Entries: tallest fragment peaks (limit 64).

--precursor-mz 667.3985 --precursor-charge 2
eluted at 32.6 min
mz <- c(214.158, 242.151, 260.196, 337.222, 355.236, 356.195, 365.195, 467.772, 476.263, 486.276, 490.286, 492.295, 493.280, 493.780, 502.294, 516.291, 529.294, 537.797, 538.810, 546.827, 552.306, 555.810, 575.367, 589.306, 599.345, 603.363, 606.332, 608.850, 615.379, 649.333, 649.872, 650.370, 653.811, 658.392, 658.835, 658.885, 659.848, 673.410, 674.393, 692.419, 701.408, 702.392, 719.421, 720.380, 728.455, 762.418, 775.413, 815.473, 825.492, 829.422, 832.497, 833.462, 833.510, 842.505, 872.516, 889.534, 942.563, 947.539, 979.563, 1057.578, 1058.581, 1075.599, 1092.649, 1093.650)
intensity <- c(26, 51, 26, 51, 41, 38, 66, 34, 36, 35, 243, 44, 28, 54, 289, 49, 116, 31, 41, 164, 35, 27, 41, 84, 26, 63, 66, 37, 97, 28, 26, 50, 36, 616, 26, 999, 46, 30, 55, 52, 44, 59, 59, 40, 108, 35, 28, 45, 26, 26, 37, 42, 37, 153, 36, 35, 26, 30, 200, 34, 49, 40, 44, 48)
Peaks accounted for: parent-17^2 658.89 | parent-18^2 658.39 | y5 502.29 | y9^2 490.29 | y9 979.56 | y10^2 546.83 | y8 842.51 | b10-17^2 529.29 | y7 728.46 | y6 615.38 | b5-17 589.31 | b5 606.33 | y11^2 603.36 | b6-17 702.39 | b6 719.42 | b9-17^2 493.78 | b3-18 337.22 | b2 242.15 | y10 13C 1093.65 | b7-17 815.47 | b4 492.30 | b6-18 701.41 | y10 1092.65 | b3 355.24 | y10-17 1075.60 | b7 832.50 | b8 889.53 | b10-17 1057.58 | b10^2 537.80 | b9-18^2 493.28 | y2 260.20 | y8-17 825.49 | a2 214.16
Sequence: QLLHNLIGNALK (99%)
Modified residues: none | Calculated mass: 1332.7878 Da | Precursor mass error: -4.0 ppm | Observed mass: 1332.782 Da | Stretches of unproven order: N9-A10, L11-K12

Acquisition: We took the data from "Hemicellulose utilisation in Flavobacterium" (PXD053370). Sample species: Flavobacterium sp. F52. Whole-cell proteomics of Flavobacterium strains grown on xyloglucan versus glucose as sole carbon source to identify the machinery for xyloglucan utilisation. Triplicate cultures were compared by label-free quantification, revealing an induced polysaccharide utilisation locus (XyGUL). Sample details: strain: DSM2064 (UW101); material: whole cells; medium: minimal A medium with glucose. The enzyme used for digestion was trypsin. Tandem mass spectra were obtained on Orbitrap Fusion.